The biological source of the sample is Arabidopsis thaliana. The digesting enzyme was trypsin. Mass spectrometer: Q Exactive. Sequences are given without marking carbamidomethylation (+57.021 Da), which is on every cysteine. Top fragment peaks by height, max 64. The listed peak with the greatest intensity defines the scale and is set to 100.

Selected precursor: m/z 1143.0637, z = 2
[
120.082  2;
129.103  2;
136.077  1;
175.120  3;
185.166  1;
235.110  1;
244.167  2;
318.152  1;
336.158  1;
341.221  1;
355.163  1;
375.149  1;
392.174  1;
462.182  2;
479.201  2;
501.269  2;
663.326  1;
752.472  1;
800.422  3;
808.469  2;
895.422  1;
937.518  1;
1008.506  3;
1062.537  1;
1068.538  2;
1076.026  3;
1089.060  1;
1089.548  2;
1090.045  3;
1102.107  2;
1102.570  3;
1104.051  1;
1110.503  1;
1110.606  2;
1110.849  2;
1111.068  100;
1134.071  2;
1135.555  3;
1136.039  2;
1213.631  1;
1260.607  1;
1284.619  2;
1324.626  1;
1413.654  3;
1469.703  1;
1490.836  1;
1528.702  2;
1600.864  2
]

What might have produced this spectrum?
VLQM[+15.9949]LRDEFELTMALSGCR (confidence 99%)

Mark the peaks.
immonium F	120.082
y1	175.120
a2	185.166
b3	341.221
y3-NH3	375.149
y3	392.174
y4-NH3	462.182
y4	479.201
y6	663.326
b7-CH4SO	808.469
y8	895.422
b8-CH4SO	937.518
y9	1008.506
precursor-CH4SO++	1111.068
precursor-H2O++	1134.071
b10-CH4SO	1213.631
b10-NH3	1260.607
y11	1284.619
y12	1413.654
y13	1528.702

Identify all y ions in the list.
y1, y3, y4, y6, y8, y9, y11, y12 and y13.

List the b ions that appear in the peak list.
b3.